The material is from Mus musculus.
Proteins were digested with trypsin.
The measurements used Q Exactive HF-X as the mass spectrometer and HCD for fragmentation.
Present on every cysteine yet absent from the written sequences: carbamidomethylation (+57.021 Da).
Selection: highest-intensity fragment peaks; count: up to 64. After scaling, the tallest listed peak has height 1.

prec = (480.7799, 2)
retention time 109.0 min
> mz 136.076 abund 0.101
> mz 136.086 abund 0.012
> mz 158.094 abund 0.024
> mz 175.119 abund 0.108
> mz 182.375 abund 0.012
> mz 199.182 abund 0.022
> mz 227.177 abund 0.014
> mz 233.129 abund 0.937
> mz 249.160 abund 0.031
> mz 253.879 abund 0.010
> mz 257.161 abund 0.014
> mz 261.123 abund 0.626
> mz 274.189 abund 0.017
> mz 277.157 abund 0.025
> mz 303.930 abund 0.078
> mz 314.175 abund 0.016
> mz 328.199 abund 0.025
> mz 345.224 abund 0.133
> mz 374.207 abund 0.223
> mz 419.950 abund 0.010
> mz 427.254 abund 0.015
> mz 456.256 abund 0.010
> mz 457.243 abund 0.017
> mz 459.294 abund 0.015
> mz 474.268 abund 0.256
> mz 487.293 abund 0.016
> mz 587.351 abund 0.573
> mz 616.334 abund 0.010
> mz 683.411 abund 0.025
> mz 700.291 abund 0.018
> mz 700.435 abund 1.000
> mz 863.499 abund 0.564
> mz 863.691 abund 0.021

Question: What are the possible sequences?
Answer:
1. PYLIEAVR [98%]

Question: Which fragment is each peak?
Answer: [(175.119, "y1 +R"), (274.189, "y2 +V"), (345.224, "y3 +A"), (474.268, "y4 +E"), (587.351, "y5 +I"), (700.435, "y6 +L"), (863.499, "y7 +Y"), (261.123, "b2 +PY"), (374.207, "b3 +L"), (487.293, "b4 +I"), (616.334, "b5 +E"), (158.094, "y1-NH3"), (257.161, "y2-NH3"), (328.199, "y3-NH3"), (456.256, "y4-H2O"), (457.243, "y4-NH3"), (683.411, "y6-NH3"), (233.129, "a2"), (459.294, "a4"), (199.182, "int(LI-CO)"), (227.177, "int(LI)"), (249.160, "int(YL-CO)"), (277.157, "int(YL)"), (427.254, "int(LIEA)"), (136.076, "Imm-Y")]

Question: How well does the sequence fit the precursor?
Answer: The computed m/z is 480.7793; the error is therefore +1.3 ppm.

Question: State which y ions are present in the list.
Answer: y1, y2, y3, y4, y5, y6 and y7.